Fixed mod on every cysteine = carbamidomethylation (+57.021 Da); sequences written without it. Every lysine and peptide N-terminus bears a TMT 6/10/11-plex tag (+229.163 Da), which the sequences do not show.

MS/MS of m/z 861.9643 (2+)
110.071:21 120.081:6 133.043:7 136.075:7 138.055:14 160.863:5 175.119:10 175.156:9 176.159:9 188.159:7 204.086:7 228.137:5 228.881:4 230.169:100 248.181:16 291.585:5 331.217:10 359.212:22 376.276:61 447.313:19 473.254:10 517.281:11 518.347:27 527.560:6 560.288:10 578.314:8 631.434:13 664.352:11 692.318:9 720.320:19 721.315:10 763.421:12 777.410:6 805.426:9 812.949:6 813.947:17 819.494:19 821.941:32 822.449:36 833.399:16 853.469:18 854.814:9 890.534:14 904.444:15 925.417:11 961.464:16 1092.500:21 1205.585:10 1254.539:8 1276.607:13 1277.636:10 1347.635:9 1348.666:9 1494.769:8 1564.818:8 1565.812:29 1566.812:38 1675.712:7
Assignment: ENSCLAGMIAAK, probability 99%
Modifications: only the fixed ones
Chemical formula: C67[13C]8H129N17[15N]2O22S2
Calculated monoisotopic mass: 1721.9210 Da
Error: -4.0 ppm
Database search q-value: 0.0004
Protein match: Fibulin-2 (FBLN2, A0A8V1A9U7)
Residues: 497-508
Taxon: Gallus gallus
Observed mass: 1721.914 Da
Order not shown by the fragments: none
Fragment ions: immonium C(cam) = 133.043, tag ion = 230.169, a1+ = 331.217, b1+ = 359.212, y1+ = 376.276, y2+ = 447.313, b2+ = 473.254, y3+ = 518.347, b3+ = 560.288, y4+ = 631.434, b4+ = 720.320, y6+ = 819.494, b5+ = 833.399, y7+ = 890.534, b6+ = 904.444, b7+ = 961.464, b8+ = 1092.500, b9+ = 1205.585, b10+ = 1276.607

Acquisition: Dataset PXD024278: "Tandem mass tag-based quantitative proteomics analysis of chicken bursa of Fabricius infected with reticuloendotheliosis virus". Material from Gallus gallus was analysed. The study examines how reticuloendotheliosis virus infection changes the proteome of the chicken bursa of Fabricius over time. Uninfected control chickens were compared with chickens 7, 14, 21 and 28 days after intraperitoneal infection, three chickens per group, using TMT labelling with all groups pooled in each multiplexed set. The sample: strain: specific-pathogen-free chicken; material: bursa of Fabricius; fraction: 5. Protease for the digest: trypsin. Spectra were recorded on Q Exactive Plus using HCD fragmentation.